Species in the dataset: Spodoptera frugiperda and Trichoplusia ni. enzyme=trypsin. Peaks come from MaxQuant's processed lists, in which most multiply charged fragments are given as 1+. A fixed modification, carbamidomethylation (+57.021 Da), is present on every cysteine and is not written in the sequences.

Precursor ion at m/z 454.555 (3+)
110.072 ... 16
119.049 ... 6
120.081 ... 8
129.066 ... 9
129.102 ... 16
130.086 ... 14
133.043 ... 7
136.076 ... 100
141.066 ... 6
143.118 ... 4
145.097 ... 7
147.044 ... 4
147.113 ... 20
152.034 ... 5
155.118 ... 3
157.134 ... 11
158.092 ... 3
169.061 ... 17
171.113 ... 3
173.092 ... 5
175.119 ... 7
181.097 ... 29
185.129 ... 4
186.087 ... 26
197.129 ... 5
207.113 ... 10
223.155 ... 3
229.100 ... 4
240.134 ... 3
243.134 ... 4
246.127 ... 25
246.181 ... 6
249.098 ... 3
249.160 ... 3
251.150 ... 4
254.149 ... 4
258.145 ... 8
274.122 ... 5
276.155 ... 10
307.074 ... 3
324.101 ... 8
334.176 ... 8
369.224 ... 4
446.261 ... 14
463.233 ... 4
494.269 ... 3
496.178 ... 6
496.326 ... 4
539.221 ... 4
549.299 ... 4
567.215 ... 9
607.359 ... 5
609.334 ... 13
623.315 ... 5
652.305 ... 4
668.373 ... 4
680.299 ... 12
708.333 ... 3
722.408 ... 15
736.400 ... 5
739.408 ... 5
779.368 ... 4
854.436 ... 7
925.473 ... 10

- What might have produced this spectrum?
  YCLADDQHIVK
Estimated confidence: almost certain

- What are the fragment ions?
  136.076 is Imm-Y, 147.113 is y(1), 110.072 is Imm-H, 129.102 is y(1)-H2O, 130.086 is y(1)-NH3, 925.473 is y(8), 324.101 is b(2), 854.436 is y(7), 133.043 is Imm-C(cam), 496.178 is DDQH internal, 246.181 is y(2), 607.359 is y(5)-NH3, 739.408 is y(6), 496.326 is y(4)

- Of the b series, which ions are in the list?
  b2.

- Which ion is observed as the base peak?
  The annotation at m/z 136.076 is Imm-Y, which stands for the immonium ion of tyrosine.

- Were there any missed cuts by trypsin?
  There are none.

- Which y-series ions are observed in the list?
  y1, y2, y4, y6, y7 and y8.